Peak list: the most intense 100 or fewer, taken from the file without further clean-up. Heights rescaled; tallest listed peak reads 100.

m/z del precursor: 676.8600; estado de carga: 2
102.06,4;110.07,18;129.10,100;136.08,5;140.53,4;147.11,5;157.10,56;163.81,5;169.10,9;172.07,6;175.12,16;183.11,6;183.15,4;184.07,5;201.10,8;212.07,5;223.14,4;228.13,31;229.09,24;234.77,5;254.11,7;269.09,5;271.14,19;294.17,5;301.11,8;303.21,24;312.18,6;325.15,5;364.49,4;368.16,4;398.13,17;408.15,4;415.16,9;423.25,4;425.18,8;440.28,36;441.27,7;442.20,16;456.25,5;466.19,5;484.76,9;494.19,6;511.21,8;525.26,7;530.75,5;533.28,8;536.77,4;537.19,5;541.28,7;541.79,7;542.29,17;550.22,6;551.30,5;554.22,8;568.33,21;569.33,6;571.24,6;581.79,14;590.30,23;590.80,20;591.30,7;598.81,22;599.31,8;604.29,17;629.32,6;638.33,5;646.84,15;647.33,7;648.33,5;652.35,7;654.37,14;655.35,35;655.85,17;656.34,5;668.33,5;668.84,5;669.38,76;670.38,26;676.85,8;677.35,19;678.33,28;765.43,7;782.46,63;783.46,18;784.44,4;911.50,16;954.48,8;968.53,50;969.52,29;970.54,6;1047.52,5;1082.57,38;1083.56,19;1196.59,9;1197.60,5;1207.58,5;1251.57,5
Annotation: 147.11: y1 +K, 303.21: y2 +R, 440.28: y3 +H, 568.33: y4 +Q, 669.38: y5 +T, 782.46: y6 +I, 911.50: y7 +E, 456.25: y7^2+, 968.53: y8 +G, 484.76: y8^2+, 1082.57: y9 +N, 1196.59: y10 +N, 598.81: y10^2+, 157.10: b1 +(+43.01)-L, 271.14: b2 +N, 442.20: b4 +NG, 571.24: b5 +E, 423.25: y3-17, 551.30: y4-17, 652.35: y5-17, 765.43: y6-17, 533.28: y9-17^2+, 590.30: y10-17^2+, 254.11: b2-17, 368.16: b3-17, 425.18: b4-17, 554.22: b5-17, 129.10: a1, 668.33: precursor-17^2+, 172.07: internal NG, 201.10: internal NN-28, 229.09: internal NN, 294.17: internal HR, 301.11: internal NGE, 415.16: internal NNGE, 102.06: immonium E, 110.07: immonium H, 569.33: y4 iso1, 590.80: y10-17^2+ iso1, 591.30: y10-17^2+ iso2, 599.31: y10^2+ iso1, 668.84: precursor-17^2+ iso1, 670.38: y5 iso1, 1197.60: y10 iso1
Likeliest peptide: (+43.01)-LNNGEITQHRK 90%
Molecular formula: C55H93N21O19 | Precursor mass error: +7.2 ppm | Organism: Homo sapiens

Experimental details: Sample from Homo sapiens. Experimental condition: material: lung tissue; clinical group: adjacent non-tumor lung; method: label-free LC-MS/MS, Q Exactive, basic reversed-phase fractionation; fraction: bRPLC fraction 04. Protease: trypsin. MS2 fragmentation method: HCD.